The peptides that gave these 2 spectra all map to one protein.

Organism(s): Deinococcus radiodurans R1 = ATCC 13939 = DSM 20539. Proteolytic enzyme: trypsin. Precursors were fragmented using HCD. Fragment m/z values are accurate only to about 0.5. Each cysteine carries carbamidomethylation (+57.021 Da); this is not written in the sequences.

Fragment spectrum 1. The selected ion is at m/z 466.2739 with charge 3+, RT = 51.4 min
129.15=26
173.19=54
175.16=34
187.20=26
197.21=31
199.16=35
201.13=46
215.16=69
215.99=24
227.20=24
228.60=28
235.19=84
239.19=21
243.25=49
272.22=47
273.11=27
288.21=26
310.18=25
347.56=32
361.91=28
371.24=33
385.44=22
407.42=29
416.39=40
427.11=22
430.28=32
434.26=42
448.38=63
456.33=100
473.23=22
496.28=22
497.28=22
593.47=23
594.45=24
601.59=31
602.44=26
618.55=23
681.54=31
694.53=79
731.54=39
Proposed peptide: ELLLPHTHPALR
Confidence: very strong, 99%
Peak identities:
129.15=26 <?>
173.19=54 <?>
175.16=34 <y1>
187.20=26 <?>
197.21=31 <?>
199.16=35 <?>
201.13=46 <?>
215.16=69 <a2>
215.99=24 <?>
227.20=24 <?>
228.60=28 <?>
235.19=84 <?>
239.19=21 <?>
243.25=49 <b2>
272.22=47 <?>
273.11=27 <?>
288.21=26 <y2>
310.18=25 <?>
347.56=32 <?>
361.91=28 <?>
371.24=33 <?>
385.44=22 <?>
407.42=29 <y7-H2O++>
416.39=40 <y7++>
427.11=22 <?>
430.28=32 <?>
434.26=42 <?>
448.38=63 <?>
456.33=100 <y4>
473.23=22 <?>
496.28=22 <?>
497.28=22 <?>
593.47=23 <y5>
594.45=24 <?>
601.59=31 <?>
602.44=26 <?>
618.55=23 <?>
681.54=31 <?>
694.53=79 <y6>
731.54=39 <?>

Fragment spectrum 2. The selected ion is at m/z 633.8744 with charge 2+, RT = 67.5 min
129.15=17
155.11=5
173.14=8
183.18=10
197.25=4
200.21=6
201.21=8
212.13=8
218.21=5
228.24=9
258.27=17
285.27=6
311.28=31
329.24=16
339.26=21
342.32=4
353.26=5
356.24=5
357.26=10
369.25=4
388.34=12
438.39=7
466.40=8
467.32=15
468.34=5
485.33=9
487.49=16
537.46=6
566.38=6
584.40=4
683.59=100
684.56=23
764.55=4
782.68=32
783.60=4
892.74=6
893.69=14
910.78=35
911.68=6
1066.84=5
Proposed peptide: EAGVQVPVVGLAK
Confidence: very strong, 99%
Peak identities:
129.15=17 <y1-H2O>
155.11=5 <?>
173.14=8 <a2>
183.18=10 <b2-H2O>
197.25=4 <?>
200.21=6 <y2-H2O>
201.21=8 <?>
212.13=8 <?>
218.21=5 <y2>
228.24=9 <?>
258.27=17 <b3>
285.27=6 <?>
311.28=31 <?>
329.24=16 <a4>
339.26=21 <b4-H2O>
342.32=4 <y7++>
353.26=5 <?>
356.24=5 <?>
357.26=10 <b4>
369.25=4 <?>
388.34=12 <y4>
438.39=7 <?>
466.40=8 <?>
467.32=15 <b5-H2O>
468.34=5 <?>
485.33=9 <b5>
487.49=16 <y5>
537.46=6 <?>
566.38=6 <b6-H2O>
584.40=4 <b6>
683.59=100 <y7>
684.56=23 <y7 isotope>
764.55=4 <y8-H2O>
782.68=32 <y8>
783.60=4 <y8 isotope>
892.74=6 <y9-H2O>
893.69=14 <y9-NH3>
910.78=35 <y9>
911.68=6 <y9 isotope>
1066.84=5 <y11>

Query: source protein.
UvrABC system protein C (uvrC, Q9RUN0).

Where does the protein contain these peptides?
EAGVQVPVVGLAK (474-486), ELLLPHTHPALR (514-525).

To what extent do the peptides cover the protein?
25 of 617 residues (4%).